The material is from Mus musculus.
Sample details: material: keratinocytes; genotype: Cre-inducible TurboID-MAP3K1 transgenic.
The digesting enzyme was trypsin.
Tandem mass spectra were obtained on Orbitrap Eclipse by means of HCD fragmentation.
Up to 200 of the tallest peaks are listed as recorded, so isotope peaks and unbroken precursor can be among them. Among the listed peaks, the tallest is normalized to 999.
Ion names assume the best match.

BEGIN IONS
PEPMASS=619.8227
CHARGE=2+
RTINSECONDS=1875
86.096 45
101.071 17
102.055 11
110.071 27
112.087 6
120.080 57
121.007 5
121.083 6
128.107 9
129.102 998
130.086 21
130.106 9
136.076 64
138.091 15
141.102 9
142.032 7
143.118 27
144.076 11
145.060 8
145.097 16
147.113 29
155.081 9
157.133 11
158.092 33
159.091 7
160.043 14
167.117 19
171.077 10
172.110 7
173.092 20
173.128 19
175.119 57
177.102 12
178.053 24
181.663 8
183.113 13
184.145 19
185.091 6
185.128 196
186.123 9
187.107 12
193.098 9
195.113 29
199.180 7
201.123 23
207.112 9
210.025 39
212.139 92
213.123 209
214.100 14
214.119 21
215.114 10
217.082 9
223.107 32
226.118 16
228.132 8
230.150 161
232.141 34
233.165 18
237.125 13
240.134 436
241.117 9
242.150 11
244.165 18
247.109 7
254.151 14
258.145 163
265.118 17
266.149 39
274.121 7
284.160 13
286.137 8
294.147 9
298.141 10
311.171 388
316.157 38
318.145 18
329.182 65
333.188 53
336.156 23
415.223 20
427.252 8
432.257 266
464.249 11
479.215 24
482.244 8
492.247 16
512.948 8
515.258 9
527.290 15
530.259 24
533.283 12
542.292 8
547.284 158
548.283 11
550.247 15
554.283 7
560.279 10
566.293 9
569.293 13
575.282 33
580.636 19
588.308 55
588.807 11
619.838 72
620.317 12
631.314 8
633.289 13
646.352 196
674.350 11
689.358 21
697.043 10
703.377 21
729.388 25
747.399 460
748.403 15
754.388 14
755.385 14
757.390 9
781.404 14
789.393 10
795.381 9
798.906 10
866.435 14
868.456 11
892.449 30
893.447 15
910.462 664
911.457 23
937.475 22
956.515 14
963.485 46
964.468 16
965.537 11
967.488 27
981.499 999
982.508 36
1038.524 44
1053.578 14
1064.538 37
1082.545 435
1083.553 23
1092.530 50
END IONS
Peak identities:
y1 175.119
y2 232.141
y3 333.188
y4 432.257
y5 547.284
y6 646.352
y7 747.399
y8 910.462
y9 981.499
y10 1082.545
b2 258.145
b3 329.182
b4 492.247
y1-NH3 158.092
y2-NH3 215.114
y5-NH3 530.259
y7-H2O 729.388
y8-H2O 892.449
y9-H2O 963.485
y9-NH3 964.468
y9-H2O++ 482.244
b2-H2O 240.134
b3-H2O 311.171
b5-H2O 575.282
b6-H2O 674.350
a1 129.102
a2 230.150
a4 464.249
internal-TA-CO 145.097
internal-TA-H2O 155.081
internal-TA 173.092
internal-TV-CO 173.128
internal-TV-H2O 183.113
internal-TV 201.123
internal-YT-CO 237.125
internal-YT-H2O 247.109
internal-YT 265.118
internal-TAY-H2O 318.145
internal-TAY 336.156
internal-YTVD 479.215
R-NH3 immonium 112.087
Y immonium 136.076
a1 isotope 130.106
y5 isotope 548.283
y7 isotope 748.403
y8-H2O isotope 893.447
y8 isotope 911.457
y9 isotope 982.508
y10 isotope 1083.553
ID: (+57.02)-VTAYTVDVTGR (prob. 0.85)
Modified residues: carbamidomethylation on the N-terminus; Monoisotopic mass: 1237.6303 Da; Precursor error: +0.5 ppm; Matched intensity: 75%; Bond coverage: 10 of 10; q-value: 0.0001; Taxon: Mus musculus; Observed mass: 1237.631 Da; Order taken from the database: none